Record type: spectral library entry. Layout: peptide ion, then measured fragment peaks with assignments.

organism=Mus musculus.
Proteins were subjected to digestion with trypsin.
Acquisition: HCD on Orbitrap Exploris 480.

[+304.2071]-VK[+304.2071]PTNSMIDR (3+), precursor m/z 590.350
<pre>
158.093=11 = y1-NH3
175.120=100 = y1
230.172=29
233.182=9
273.122=8 = y2-NH3
305.216=14 = tag ion
376.290=11 = a1
388.290=10
404.285=26 = b1
418.799=21 = b2^2
523.324=10
618.388=17 = b6^2
636.408=11
681.471=7
683.382=22 = y9^2
707.446=15
735.351=7 = y6
770.439=8
797.960=9 = b9^2
803.956=9
804.455=40
804.954=59
806.960=49
807.462=78
835.509=9
933.452=47 = y8
1383.746=7
1429.739=11
1441.776=10
1444.771=9
1446.764=26
1447.764=26
1448.760=33
1452.772=9
1454.784=28
1456.791=29
1458.800=43
1460.798=35
1486.793=7
1487.795=11
</pre>
Confidence in the match: near certain

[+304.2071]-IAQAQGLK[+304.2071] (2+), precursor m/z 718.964
<pre>
230.172=36
232.179=5
233.182=9
304.232=5
305.216=46 = tag ion
388.291=8
390.306=46 = a1
418.301=100 = b1
451.323=63 = y1
489.339=45 = b2
564.408=19 = y2
589.403=8 = a3
617.398=64 = b3
621.430=65 = y3
660.441=5 = a4
688.436=42 = b4
705.460=9
710.451=10 = prec-NH3^2
731.479=8 = y4-H2O
732.461=14 = y4-NH3
749.489=28 = y4
788.499=9 = a5
816.496=32 = b5
820.527=39 = y5
873.517=30 = b6
931.559=10 = y6-NH3
948.586=20 = y6
958.606=9 = a7
986.602=30 = b7
1019.624=45 = y7
1132.711=9
1207.753=13
1262.768=8
1264.773=9
1274.790=12
1275.784=35
1276.782=49
1279.791=44
1280.794=60
1281.798=77
</pre>
Confidence in the match: near certain

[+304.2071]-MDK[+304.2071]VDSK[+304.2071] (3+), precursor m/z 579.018
<pre>
175.120=21
230.172=83
232.179=19
233.182=27
305.216=51 = tag ion
388.291=16
436.258=22 = b1
451.324=29 = y1
538.355=81 = y2
551.286=49 = b2
592.882=18 = y5^2
599.347=44 = b5^2
648.318=17
653.384=49 = y3
715.918=14
752.451=22 = y4
786.962=35
787.455=80
787.954=99
790.461=82
790.963=100
999.636=18
1001.640=15
1024.622=16
1037.552=13
1040.561=14
1041.565=16
1042.570=25
1349.754=15
1350.753=19
1395.749=17
1398.745=13
1410.774=33
1412.765=64
1414.764=76
1418.785=23
1420.781=43
1422.788=43
1424.800=76
1426.798=63
</pre>
Confidence in the match: near certain

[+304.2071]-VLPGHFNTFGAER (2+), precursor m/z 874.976
<pre>
120.082=28 = imm F
136.077=24
138.056=17
158.094=13 = y1-NH3
175.120=79 = y1
185.093=10
230.172=43
232.179=16
233.182=21
272.174=22
305.216=67 = tag ion
376.254=18
376.290=33 = a1
387.032=23
388.291=29
404.286=90 = b1
413.048=12
418.302=12
420.244=10
451.323=50
471.054=11
489.065=14
489.376=10 = a2
517.371=64 = b2
762.438=20
794.386=11 = y7
847.514=14
941.454=17 = y8
980.477=12
1135.538=13 = y10
1215.565=13 = y11-NH3
1232.589=100 = y11
1345.675=34 = y12
1575.813=10
1576.814=13
1587.813=24
1588.814=43
1591.823=27
1592.824=58
1593.831=76
</pre>
Confidence in the match: very likely

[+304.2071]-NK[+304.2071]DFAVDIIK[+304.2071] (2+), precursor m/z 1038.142
<pre>
175.120=19
197.093=13
230.172=67
231.099=14
233.182=19
272.174=15
305.216=47 = tag ion
388.290=17
403.149=21
451.323=100 = y1
482.312=25
498.187=12
508.345=48
548.376=25
564.408=30 = y2
604.366=12
607.414=33
677.492=19 = y3
699.901=16 = b7^2
767.433=13
809.443=12
854.487=12
966.593=29 = b3
968.617=15
1006.044=15
1006.545=26
1020.597=15
1027.631=16
1064.080=18
1128.598=21
1185.143=24
1240.658=15
1249.665=25
1283.771=13 = b6
1299.198=16
1385.229=16
1398.798=32 = b7
1855.956=16
1918.156=13
1919.153=21
</pre>
Confidence in the match: near certain